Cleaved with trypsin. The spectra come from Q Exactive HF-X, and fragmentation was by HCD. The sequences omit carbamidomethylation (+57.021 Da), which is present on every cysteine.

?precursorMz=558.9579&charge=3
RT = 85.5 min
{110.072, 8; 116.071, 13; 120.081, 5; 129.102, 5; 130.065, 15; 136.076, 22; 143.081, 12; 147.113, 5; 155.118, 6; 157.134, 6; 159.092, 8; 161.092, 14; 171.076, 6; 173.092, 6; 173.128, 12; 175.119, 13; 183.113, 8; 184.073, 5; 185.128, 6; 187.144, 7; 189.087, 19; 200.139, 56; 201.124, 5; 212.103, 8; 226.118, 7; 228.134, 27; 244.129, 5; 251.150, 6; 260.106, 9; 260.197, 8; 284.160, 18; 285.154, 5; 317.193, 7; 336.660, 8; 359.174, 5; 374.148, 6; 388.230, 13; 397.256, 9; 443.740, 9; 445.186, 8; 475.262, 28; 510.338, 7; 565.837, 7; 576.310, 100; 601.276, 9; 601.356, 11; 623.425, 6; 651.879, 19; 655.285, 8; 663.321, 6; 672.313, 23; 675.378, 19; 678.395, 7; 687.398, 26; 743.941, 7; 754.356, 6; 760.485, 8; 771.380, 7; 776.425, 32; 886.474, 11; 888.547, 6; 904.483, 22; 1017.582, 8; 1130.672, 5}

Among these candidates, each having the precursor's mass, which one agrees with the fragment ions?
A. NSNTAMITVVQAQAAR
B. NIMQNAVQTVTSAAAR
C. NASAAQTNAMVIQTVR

NIMQNAVQTVTSAAAR, choice B.

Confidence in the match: 0.99
What each peak is: 143.081 internal AA; 173.128 internal TV-28; 175.119 y1; 183.113 internal TV-18; 200.139 a2; 201.124 internal TV; 228.134 b2; 260.106 internal MQ; 285.154 internal NAV; 317.193 y3; 359.174 b3; 374.148 internal MQN; 388.230 y4; 443.740 y9-18(2+); 445.186 internal MQNA; 475.262 y5; 576.310 y6; 601.276 b5; 655.285 b6-17; 672.313 b6; 675.378 y7; 754.356 b7-17; 771.380 b7; 776.425 y8; 886.474 y9-18; 904.483 y9
Probable co-eluting peptide: STIATALEQHLLHLK, 3+, precursor 558.99. Ions: 147.113 y1; 189.087 b2; 260.197 y2; 397.256 y3; 510.338 y4; 623.425 y5; 760.485 y6; 888.547 y7; 1017.582 y8; 1130.672 y9